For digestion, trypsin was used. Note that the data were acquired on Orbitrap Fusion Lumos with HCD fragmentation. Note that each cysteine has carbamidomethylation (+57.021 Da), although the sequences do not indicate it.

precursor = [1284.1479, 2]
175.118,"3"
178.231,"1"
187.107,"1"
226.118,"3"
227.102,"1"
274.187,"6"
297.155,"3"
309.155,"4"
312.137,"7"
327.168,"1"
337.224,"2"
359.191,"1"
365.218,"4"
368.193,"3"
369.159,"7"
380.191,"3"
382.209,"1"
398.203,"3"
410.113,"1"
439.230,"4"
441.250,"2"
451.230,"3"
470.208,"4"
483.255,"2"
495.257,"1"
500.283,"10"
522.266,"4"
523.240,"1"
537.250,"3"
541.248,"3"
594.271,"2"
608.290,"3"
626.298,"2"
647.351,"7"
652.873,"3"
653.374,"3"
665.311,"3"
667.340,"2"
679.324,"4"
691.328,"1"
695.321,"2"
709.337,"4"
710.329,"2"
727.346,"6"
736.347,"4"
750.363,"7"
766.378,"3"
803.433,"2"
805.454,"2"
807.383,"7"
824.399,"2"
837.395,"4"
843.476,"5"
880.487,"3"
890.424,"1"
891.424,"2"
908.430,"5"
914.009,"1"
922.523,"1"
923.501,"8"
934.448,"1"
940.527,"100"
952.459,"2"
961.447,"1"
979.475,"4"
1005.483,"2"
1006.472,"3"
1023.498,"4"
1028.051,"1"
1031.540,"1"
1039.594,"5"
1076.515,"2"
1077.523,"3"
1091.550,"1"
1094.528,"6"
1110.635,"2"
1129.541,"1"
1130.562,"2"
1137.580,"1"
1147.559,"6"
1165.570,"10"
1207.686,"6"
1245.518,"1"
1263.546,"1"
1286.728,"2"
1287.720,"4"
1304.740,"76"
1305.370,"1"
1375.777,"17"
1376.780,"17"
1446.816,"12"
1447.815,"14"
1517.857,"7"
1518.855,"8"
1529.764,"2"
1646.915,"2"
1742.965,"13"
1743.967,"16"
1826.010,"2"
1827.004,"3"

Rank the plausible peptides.
1. SVATGPMT(+79.97)PQAAAPPAVPPVFPEVR | 0.98

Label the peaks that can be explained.
175.118 (y1), 187.107 (b2), 226.118 (int PQ), 227.102 (int PE), 274.187 (y2), 297.155 (int PQA), 327.168 (int ATGP), 359.191 (b4), 365.218 (int PPAV), 368.193 (int PQAA), 398.203 (b5-H2O), 410.113 (int PMT(+79.97)), 439.230 (int PQAAA), 441.250 (int PPVF), 483.255 (y4-NH3), 495.257 (b6-H2O), 500.283 (y4), 626.298 (b7-H2O), 647.351 (y5), 652.873 (y12(2+)), 653.374 (y12(2+) isotope), 727.346 (b8-H3PO4), 824.399 (b9-H3PO4), 843.476 (y7), 922.523 (y8-H2O), 923.501 (y8-NH3), 940.527 (y8), 952.459 (b10-H3PO4), 1023.498 (b11-H3PO4), 1039.594 (y9), 1094.528 (b12-H3PO4), 1110.635 (y10), 1165.570 (b13-H3PO4), 1207.686 (y11), 1263.546 (b13), 1286.728 (y12-H2O), 1287.720 (y12-NH3), 1304.740 (y12), 1375.777 (y13), 1376.780 (y13 isotope), 1446.816 (y14), 1447.815 (y14 isotope), 1517.857 (y15), 1518.855 (y15 isotope), 1742.965 (y17), 1743.967 (y17 isotope), 1826.010 (y18-H3PO4), 1827.004 (y18-H3PO4 isotope)

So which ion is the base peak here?
The peak at m/z 940.527 is y8: the last 8 residues (PPVFPEVR), charge 1+.